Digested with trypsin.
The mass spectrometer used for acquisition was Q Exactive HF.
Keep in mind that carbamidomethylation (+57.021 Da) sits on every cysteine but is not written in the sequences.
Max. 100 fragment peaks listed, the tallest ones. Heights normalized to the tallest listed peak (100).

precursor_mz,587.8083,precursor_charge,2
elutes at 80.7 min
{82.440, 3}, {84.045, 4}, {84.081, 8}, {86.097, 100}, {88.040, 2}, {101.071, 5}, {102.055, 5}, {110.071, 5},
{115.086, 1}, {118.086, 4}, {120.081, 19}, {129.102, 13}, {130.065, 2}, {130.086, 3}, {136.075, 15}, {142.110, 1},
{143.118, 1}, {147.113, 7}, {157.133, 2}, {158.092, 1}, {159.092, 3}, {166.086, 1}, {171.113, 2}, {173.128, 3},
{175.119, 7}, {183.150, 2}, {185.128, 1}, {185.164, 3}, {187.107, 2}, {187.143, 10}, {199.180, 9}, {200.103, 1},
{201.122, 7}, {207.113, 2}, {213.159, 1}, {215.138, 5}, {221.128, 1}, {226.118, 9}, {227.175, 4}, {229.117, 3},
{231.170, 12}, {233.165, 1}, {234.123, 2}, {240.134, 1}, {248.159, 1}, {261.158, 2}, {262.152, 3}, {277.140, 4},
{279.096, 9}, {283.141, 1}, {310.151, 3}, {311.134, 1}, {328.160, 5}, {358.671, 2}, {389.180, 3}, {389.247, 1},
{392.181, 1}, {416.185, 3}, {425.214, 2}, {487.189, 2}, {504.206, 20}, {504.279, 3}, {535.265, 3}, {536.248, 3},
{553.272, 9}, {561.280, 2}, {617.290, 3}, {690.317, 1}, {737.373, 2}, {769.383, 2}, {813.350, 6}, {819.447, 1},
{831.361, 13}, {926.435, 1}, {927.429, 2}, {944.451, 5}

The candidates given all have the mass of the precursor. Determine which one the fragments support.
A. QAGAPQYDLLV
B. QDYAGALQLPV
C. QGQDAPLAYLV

QAGAPQYDLLV, choice A. Match counts for b and y ions: 8 for A, 2 for B and 3 for C.

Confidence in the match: 99%
Ion assignments: 84.05 is immonium Q-NH3, 86.10 is immonium L/I, 88.04 is immonium D, 101.07 is a1, 118.09 is y1, 136.08 is immonium Y, 199.18 is int(LL-CO), 200.10 is b2, 201.12 is int(DL-CO), 213.16 is y2-H2O, 226.12 is int(PQ), 227.18 is int(LL), 229.12 is int(DL), 231.17 is y2, 279.10 is int(YD), 310.15 is b4-H2O, 311.13 is b4-NH3, 328.16 is b4, 389.18 is int(PQY), 392.18 is int(YDL), 425.21 is b5, 504.21 is int(PQYD), 535.27 is b6-H2O, 536.25 is b6-NH3, 553.27 is b6, 617.29 is int(PQYDL), 813.35 is b8-H2O, 831.36 is b8, 926.44 is b9-H2O, 944.45 is b9